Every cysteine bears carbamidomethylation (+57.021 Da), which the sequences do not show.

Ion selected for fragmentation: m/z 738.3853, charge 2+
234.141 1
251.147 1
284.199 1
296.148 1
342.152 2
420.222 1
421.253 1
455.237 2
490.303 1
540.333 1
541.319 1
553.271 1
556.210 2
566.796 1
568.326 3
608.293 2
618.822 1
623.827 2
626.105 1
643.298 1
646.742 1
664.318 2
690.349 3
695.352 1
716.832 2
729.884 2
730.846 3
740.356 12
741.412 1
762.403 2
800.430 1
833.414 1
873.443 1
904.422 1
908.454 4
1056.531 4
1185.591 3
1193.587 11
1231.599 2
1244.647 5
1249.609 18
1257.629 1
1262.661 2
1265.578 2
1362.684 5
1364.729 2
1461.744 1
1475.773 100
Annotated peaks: 421.253 is b(4); 568.326 is b(5); 690.349 is y(6); 908.454 is y(8); 1231.599 is y(11)-H2O; 1249.609 is y(11); 1362.684 is y(12); 1475.773 is parent
Leading candidate: IIGHFFASQTAQR [99%]
Calculated mass: 1474.7681 Da
Mass error: -8.2 ppm
Matched intensity: 61%
Backbone bonds with an ion: 5 of 12
Protein: Insulin-like growth factor 2 mRNA-binding protein 2 (IGF2BP2, Q9Y6M1)
Protein positions: 561-573
Organism: Homo sapiens
Stretches of unproven order: G3-H4, F6-A7, S8-R13

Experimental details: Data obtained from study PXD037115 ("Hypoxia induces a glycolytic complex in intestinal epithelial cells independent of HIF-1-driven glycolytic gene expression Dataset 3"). This one is from Homo sapiens. The study asks how hypoxia promotes glycolysis beyond HIF-1-driven transcription of glycolytic enzymes. Rate-limiting glycolytic enzymes were immunoprecipitated from Caco-2 intestinal epithelial cells kept in normoxia or hypoxia (1% O2), and their interactomes were analysed by mass spectrometry. Sample conditions: strain: Caco-2; material: cells. Cleaved with trypsin. The peptides were measured on Q Exactive. Fragment m/z values are singly charged equivalents where a charge could be assigned, and as recorded otherwise.